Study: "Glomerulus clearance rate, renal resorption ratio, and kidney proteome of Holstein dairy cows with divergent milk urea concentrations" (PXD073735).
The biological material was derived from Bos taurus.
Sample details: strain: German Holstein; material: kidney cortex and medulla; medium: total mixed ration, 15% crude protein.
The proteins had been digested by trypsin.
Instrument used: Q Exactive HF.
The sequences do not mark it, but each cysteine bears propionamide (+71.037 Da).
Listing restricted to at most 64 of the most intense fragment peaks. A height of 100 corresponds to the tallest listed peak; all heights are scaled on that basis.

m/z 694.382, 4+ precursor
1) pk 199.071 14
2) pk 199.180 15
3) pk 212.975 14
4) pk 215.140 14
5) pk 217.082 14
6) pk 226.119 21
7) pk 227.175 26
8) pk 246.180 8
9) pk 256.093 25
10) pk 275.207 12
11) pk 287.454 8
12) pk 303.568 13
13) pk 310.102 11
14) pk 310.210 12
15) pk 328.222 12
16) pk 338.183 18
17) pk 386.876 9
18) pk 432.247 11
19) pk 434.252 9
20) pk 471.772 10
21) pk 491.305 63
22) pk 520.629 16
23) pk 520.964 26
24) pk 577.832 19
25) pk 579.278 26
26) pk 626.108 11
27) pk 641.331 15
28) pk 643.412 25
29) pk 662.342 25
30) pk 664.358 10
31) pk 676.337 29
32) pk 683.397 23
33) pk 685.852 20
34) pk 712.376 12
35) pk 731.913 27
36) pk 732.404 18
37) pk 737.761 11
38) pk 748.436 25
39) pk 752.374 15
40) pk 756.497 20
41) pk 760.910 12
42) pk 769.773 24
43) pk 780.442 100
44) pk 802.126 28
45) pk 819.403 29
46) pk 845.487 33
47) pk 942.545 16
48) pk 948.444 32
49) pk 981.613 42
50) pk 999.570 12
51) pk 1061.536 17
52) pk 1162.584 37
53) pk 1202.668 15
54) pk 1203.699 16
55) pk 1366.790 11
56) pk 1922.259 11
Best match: DTGPPPPAAKPSVPPPSAEPQIATPVKK
Confidence in the match: fairly confident
PTMs: none | Chemical formula: C126H204N32O38 | Calculated monoisotopic mass: 2773.5014 Da | Intensity explained: 48% | Cleavages seen: 11 of 27 | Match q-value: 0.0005 | Species: Bos taurus | Stretches of unproven order: D1-T2, P6-V13, P16-E19, P20-Q21, A23-V26
Fragment ions:
mz,ion
275.207,y2+
643.412,y6+
215.140,y6+++
756.497,y7+
981.613,y9+
491.305,y9++
683.397,y13++
731.913,y14++
780.442,y15++
520.629,y15+++
769.773,y23+++
1202.668,y24++
802.126,y24+++
626.108,y25++++
217.082,b2+
199.071,b2-H2O+
256.093,b3-H2O+
226.119,int(PQ)
579.278,int(PPPSAE)
520.964,y15+++ isotope